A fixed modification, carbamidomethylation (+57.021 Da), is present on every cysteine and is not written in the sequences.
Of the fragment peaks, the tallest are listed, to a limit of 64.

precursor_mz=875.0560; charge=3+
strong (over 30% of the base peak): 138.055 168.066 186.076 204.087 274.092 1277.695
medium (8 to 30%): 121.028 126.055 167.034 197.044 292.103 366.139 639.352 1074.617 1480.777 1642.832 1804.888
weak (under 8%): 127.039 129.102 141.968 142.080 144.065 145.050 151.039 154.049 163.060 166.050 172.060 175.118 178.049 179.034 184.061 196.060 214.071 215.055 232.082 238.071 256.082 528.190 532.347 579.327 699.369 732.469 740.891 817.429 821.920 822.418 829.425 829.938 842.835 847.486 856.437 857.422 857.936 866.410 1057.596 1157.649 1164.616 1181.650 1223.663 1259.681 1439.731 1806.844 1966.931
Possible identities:
- LN(+1548.54)DTVGVTKK - 0.90
Modifications: an N-glycan of composition HexNAc3Hex4NeuAc1 on N2
Precursor mass error: -2.6 ppm
Intensity explained: 76%
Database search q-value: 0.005
Species: Homo sapiens
Observed mass: 2622.146 Da
Residues whose order the peaks leave open: L1-N2, T4-V5, G6-V7, T8-K10
Annotation: 204.09 -> HexNAc, 1277.70 -> Y1, 138.06 -> HexNAc fragment, 274.09 -> NeuAc-H2O, 168.07 -> HexNAc-2H2O, 186.08 -> HexNAc-H2O, 366.14 -> HexHexNAc, 292.10 -> NeuAc, 1074.62 -> Y0, 1804.89 -> Y4, 1480.78 -> Y2, 639.35 -> Y1++, 1642.83 -> Y3, 144.07 -> HexNAc fragment, 740.89 -> Y2++, 1966.93 -> Y5, 532.35 -> y5, 732.47 -> y7, 528.19 -> Hex2HexNAc, 822.42 -> Y3++ isotope, 821.92 -> Y3++, 129.10 -> y1-H2O, 847.49 -> y8, 699.37 -> b7

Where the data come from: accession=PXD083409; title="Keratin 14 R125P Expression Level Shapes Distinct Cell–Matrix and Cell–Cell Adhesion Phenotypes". Sample origin: Homo sapiens. The sample: material: integrin adhesion complexes from keratinocytes; time: 72 h culture; extract: DTBP-crosslinked integrin adhesion complex isolation, in-gel trypsin digestion. Protein cleavage by trypsin. Note that the instrument was Q Exactive HF.